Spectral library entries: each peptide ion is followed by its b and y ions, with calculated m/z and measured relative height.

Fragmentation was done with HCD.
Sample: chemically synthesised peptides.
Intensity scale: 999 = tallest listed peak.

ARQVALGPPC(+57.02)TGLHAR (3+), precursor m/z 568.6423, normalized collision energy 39
175.1190(320) y1
228.1455(60) b2
246.1561(70) y2
320.2005(20) b6 2+
356.2041(60) b3
383.2150(80) y3
455.2725(80) b4
456.2294(100) y8 2+
496.2990(30) y4
504.7558(140) y9 2+
526.3096(280) b5
553.3205(210) y5
639.3937(120) b6
654.3682(250) y6
696.4152(999) b7
814.3988(250) y7
911.4516(869) y8
1008.5043(40) y9
1065.5259(80) y10

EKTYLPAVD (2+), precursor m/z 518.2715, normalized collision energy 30
134.0448(390) y1
233.1132(669) y2
258.1448(70) b2
304.1503(30) y3
359.1925(40) b3
366.7000(180) b6 2+
401.2031(609) y4
402.2185(150) b7 2+
514.2871(80) y5
522.2559(60) b4
635.3399(300) b5
803.4298(999) b7
902.4982(80) b8

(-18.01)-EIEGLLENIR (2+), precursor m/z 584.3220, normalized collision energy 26
175.1190(70) y1
225.1234(190) b2
288.2030(50) y2
322.6899(40) y5 2+
354.1660(110) b3
379.2320(20) y6 2+
402.2459(210) y3
407.7427(20) y7 2+
411.1874(599) b4
472.2640(50) y8 2+
524.2715(300) b5
531.2885(589) y4
637.3555(50) b6
644.3726(999) y5
757.4567(100) y6
814.4781(260) y7
943.5208(30) y8
993.5251(20) b9

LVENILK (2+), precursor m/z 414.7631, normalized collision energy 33
147.1128(450) y1
213.1598(220) b2
244.1656(40) y4 2+
260.1969(629) y2
373.2809(130) y3
456.2453(190) b4
487.3239(200) y4
569.3293(50) b5
616.3665(999) y5
715.4349(559) y6